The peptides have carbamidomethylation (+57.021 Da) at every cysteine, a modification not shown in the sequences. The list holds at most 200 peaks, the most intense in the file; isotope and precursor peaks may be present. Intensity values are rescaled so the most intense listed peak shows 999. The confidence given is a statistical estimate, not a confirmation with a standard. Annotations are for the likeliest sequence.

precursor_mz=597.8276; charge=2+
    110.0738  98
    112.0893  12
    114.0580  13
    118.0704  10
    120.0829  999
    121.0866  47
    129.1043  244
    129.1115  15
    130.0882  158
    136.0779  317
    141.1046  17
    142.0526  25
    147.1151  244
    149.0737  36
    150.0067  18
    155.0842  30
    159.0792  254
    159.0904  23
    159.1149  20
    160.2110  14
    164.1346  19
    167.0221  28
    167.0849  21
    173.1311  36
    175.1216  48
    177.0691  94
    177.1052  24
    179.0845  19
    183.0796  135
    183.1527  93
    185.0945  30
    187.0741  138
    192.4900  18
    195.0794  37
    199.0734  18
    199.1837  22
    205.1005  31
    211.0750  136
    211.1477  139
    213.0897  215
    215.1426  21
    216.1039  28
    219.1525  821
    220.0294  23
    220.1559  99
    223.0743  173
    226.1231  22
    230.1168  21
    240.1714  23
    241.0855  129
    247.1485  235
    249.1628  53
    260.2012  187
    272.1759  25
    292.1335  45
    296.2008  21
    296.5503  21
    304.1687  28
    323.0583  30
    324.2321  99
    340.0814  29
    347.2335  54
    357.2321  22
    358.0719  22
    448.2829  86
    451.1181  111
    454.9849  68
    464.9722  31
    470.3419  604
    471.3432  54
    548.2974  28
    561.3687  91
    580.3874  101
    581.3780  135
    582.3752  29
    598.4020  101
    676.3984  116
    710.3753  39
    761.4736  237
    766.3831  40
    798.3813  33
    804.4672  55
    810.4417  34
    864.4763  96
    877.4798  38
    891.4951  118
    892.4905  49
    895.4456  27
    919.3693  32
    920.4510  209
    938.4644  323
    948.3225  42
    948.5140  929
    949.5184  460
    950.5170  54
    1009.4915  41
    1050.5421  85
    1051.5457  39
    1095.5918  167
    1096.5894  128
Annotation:
* 120.0829 = F immonium
* 121.0866 = F immonium M+1
* 129.1043 = y_1-H2O
* 130.0882 = y_1-NH3
* 147.1151 = y_1
* 219.1525 = a_2
* 220.1559 = a_2 M+1
* 247.1485 = b_2
* 292.1335 = internal-FGS
* 304.1687 = b_3
* 347.2335 = y_3
* 448.2829 = y_4
* 548.2974 = y_10++
* 561.3687 = y_5
* 676.3984 = y_6
* 804.4672 = y_7
* 891.4951 = y_8
* 892.4905 = y_8 M+1
* 948.5140 = y_9
* 949.5184 = y_9 M+1
* 950.5170 = y_9 M+2
* 1095.5918 = y_10
* 1096.5894 = y_10 M+1
Proposed peptide: VFGSQN[Deamidated]LTTVK (prob. 98%)
Precursor mass error: +9.6 ppm | Backbone bonds with an ion: 9 of 10 | Source protein: Hypoxia up-regulated protein 1 (HYOU1, Q9Y4L1) | Organism: Homo sapiens | Order taken from the database: T9-V10

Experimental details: The sample originates from Homo sapiens. Digestion: trypsin. Fragmentation by HCD.